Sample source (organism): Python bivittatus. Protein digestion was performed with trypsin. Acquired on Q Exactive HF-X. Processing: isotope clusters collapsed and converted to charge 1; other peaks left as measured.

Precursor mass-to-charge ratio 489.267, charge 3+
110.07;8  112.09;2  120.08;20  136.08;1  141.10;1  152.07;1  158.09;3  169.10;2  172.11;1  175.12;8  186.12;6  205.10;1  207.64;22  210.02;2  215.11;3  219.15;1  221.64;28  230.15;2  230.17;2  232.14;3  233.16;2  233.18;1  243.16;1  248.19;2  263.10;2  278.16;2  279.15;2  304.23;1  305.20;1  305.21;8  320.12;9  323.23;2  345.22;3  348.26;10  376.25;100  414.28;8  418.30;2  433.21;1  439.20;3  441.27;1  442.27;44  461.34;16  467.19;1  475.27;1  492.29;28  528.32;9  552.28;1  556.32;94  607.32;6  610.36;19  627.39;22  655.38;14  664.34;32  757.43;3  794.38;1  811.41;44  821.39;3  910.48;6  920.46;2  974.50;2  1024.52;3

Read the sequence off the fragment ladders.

The precursor's neutral mass is 1464.779 Da, given m/z 489.267 and charge 3+.

Take water plus a proton (19.018) as the start and read the y series from the C-terminus:
y1 175.12: +156.10 = R
y2 232.14: +57.02 = G
y3 345.22: +113.08 = L/I
y4 492.29: +147.07 = F
y5 607.32: +115.03 = D
y6 664.34: +57.02 = G
y7 811.41: +147.07 = F
y8 910.48: +99.07 = V
y9 1024.52: +114.04 = N
Going from the last y ion to the whole peptide (MH+): 441.27 = H with the terminal +304.21

b ladder from the N-terminus, baseline proton = 1.007:
b1 442.27: +441.26 = H with the terminal +304.21
b2 556.32: +114.05 = N
b3 655.38: +99.06 = V
b? 974.50: +319.12 = a gap (residues unknown)

We match the spectrum to [+304.2071]-HNVFGDFLGR, calculated mass 1464.780 Da. The steps do not tell L from I, so the letters chosen there are not shown by the ladders.

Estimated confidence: 99%
Ions assigned: [(556.32, "b2"), (811.41, "y7"), (442.27, "b1"), (664.34, "y6"), (221.64, "b1 2+"), (492.29, "y4"), (627.39, "a3"), (120.08, "immonium F"), (655.38, "b3"), (320.12, "FGD internal"), (528.32, "a2"), (414.28, "a1"), (175.12, "y1"), (110.07, "immonium H"), (305.21, "intact tag"), (607.32, "y5"), (910.48, "y8"), (158.09, "y1-NH3"), (215.11, "y2-NH3"), (1024.52, "y9"), (232.14, "y2"), (345.22, "y3"), (112.09, "immonium R-NH3"), (263.10, "DF internal"), (974.50, "b6"), (475.27, "y4-NH3"), (467.19, "FGDF internal"), (433.21, "GDFL internal"), (552.28, "b7-H2O 2+"), (794.38, "y7-NH3"), (205.10, "FG internal")]